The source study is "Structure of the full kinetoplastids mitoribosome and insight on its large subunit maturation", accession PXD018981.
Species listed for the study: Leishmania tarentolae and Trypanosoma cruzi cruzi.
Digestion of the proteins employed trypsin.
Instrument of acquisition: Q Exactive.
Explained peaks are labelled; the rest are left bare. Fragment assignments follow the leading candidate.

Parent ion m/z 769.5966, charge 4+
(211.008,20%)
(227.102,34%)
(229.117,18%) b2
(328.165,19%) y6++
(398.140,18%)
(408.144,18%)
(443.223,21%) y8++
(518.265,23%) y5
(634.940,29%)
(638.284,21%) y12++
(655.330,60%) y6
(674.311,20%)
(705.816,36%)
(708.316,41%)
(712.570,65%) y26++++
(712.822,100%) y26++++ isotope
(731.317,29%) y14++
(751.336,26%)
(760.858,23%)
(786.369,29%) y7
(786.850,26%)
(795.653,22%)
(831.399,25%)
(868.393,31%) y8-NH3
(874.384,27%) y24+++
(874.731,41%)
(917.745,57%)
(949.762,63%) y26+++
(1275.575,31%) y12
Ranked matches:
1. EVPEENETRGVSWTDASSTDVMHTGNAR: good, 90%
Molecular formula: C125H195N39O50S
Monoisotopic mass: 3074.3636 Da
Error: -2.0 ppm
Bonds covered: 8 of 27